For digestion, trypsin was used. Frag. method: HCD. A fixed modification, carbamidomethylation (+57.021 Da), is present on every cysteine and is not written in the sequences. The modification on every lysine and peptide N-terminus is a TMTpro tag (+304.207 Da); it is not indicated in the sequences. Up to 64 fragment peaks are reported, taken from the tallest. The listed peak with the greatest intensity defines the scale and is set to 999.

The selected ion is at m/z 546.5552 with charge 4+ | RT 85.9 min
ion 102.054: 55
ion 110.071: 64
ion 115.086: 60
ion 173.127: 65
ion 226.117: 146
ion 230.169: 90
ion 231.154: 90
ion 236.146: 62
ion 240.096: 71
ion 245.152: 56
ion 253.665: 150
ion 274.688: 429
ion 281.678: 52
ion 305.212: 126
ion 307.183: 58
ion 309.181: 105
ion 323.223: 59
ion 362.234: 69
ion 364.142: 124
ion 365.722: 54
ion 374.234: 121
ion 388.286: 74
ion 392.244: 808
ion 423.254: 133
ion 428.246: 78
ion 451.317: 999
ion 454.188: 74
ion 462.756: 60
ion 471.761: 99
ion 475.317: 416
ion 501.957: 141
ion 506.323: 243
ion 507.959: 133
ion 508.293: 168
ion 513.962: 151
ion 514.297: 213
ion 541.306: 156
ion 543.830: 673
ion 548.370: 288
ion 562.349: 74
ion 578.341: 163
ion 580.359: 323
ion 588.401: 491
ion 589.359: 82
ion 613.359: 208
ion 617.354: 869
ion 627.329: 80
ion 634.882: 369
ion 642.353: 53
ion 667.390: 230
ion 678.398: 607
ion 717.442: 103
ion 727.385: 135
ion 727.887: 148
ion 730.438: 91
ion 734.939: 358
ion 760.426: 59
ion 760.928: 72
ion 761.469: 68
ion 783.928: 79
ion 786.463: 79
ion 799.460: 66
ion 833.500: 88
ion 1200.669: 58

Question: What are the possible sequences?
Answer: SPQLSLS(ph)PRPTSPK
Conf.: near certain

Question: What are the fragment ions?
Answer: {"226.12": "internal PQ", "274.69": "y2^2", "305.21": "intact tag", "392.24": "b1", "451.32": "y1", "543.83": "y7^2", "548.37": "y2", "578.34": "y8-H3PO4^2", "589.36": "a3", "617.35": "b3", "627.33": "y8^2", "634.88": "y9-H3PO4^2", "678.40": "y10-H3PO4^2", "727.39": "y10^2", "727.89": "y10^2 M+1", "730.44": "b4", "734.94": "y11-H3PO4^2", "783.93": "y11^2", "799.46": "b5-H2O", "833.50": "y5"}

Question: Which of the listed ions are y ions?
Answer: y1, y2, y5, y7, y8, y10 and y11.

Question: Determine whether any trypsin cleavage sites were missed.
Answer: None present.

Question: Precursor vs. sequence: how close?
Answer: We calculate m/z 546.5575, so the error is -4.2 ppm.